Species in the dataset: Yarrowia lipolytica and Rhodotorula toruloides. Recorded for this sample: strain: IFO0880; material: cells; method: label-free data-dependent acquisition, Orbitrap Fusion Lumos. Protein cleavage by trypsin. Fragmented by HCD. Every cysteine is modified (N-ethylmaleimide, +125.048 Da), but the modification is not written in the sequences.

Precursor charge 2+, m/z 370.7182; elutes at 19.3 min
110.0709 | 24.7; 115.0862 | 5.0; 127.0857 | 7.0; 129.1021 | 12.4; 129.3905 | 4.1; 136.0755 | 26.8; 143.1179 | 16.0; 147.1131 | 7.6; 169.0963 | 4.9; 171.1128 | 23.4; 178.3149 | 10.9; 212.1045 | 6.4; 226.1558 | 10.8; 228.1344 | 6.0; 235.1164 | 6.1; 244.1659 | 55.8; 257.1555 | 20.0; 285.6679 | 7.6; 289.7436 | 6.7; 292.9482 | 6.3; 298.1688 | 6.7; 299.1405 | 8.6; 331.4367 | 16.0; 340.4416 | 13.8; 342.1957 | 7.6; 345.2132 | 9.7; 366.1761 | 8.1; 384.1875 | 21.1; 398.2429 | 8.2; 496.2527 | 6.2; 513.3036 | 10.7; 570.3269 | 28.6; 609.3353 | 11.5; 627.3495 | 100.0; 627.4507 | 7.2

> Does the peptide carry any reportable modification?
No reportable modification.

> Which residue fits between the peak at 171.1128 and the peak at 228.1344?
Subtraction gives 57.0216, which matches the residue mass of glycine (G) (57.0215).

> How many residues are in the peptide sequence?
It contains 8 residues.

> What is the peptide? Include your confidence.
* LGGPATPK, probability 99%

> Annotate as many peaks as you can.
147.1131 -> y1+, 244.1659 -> y2+, 345.2132 -> y3+, 513.3036 -> y5+, 257.1555 -> y5++, 570.3269 -> y6+, 285.6679 -> y6++, 627.3495 -> y7+, 171.1128 -> b2+, 228.1344 -> b3+, 129.1021 -> y1-H2O+, 226.1558 -> y2-H2O+, 398.2429 -> y4-H2O+, 609.3353 -> y7-H2O+, 143.1179 -> a2+, 169.0963 -> PA internal, 212.1045 -> GGP internal

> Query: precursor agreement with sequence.
The calculated value is m/z 370.7187, and the resulting error is -1.3 ppm.

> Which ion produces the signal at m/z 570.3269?
The peak at m/z 570.3269 belongs to y6+, i.e. the last 6 residues (GPATPK), charge 1+.

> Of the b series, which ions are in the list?
b2 and b3.

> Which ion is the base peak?
The peak at m/z 627.3495 is y7+: the last 7 residues (GGPATPK), charge 1+.